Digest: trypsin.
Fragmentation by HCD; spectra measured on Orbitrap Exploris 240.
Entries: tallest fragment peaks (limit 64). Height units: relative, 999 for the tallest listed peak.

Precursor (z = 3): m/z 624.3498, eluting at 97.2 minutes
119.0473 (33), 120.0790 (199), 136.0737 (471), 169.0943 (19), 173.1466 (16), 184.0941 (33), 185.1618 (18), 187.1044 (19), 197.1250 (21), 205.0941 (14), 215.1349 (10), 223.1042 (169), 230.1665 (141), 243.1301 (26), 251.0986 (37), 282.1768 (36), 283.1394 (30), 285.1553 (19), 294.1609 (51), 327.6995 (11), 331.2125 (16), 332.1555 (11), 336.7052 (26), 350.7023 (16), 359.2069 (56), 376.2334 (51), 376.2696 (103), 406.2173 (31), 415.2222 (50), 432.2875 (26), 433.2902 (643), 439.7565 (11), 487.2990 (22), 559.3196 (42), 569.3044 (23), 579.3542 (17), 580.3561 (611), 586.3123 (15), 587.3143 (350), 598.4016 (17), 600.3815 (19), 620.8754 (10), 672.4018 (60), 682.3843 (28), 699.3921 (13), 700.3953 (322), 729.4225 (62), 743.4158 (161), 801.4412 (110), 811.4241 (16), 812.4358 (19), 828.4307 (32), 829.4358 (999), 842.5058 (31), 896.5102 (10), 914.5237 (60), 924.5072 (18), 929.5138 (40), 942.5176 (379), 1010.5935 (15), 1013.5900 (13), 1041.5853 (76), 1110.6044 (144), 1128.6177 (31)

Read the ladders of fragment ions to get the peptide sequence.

From precursor m/z 624.3498 and charge 3+, the neutral mass comes to 1870.028 Da.

y fragments, read from the C-terminus, starting with one water and one proton (19.018):
y1 376.2696: +357.2518 = K(+229.16)
y2 433.2902: +57.0206 = G
y3 580.3561: +147.0659 = F
y4 743.4158: +163.0597 = Y
y? 929.5138: +186.0980 = a gap (could be W, or S + V, in either order)
Subtracting the last y ion from MH+: 941.52 = an unresolved gap

b-ion series, N-terminus onward, starting at 1.007 (a proton):
b1 359.2069: +358.1996 = E with the terminal +229.16
b? 587.3143: +228.1074 = a gap (could be D + L/I, or E + V, or M + P, in either order)
b? 700.3953: +113.0810 = L/I
b? 829.4358: +129.0405 = E
b? 942.5176: +113.0818 = L/I
b? 1041.5853: +99.0677 = V
b? 1128.6177: +87.0324 = S

Result: (tmt)-E[228.1074 Da]LELVSYFGK(tmt), incomplete where a mass is shown. Any L could be I.

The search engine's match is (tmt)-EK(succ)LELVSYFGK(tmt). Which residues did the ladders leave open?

228.1074 = K(succ) (calculated 228.111)
Its calculated mass is 1870.049 Da, and the precursor gives 1870.028.

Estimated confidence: strong, 90%
Ions assigned:
120.08	F immonium
136.07	Y immonium
169.09	int. VS-H2O
187.10	int. VS
205.09	int. FG
215.13	int. LE-CO
223.10	int. SY-CO
230.17	intact tag
243.13	int. LE
251.10	int. SY
285.16	b2-H2O++
294.16	b2++
331.21	a1
350.70	b3++
359.21	b1
376.27	y1
406.22	b4-H2O++
415.22	b4++
433.29	y2
559.32	a2
569.30	b2-H2O
580.36	y3
587.31	b2
672.40	a3
682.38	b3-H2O
700.40	b3
743.42	y4
801.44	a4
811.42	b4-H2O
812.44	y5-H2O
829.44	b4
914.52	a5
924.51	b5-H2O
929.51	y6
942.52	b5
1013.59	a6
1041.59	b6
1110.60	b7-H2O
1128.62	b7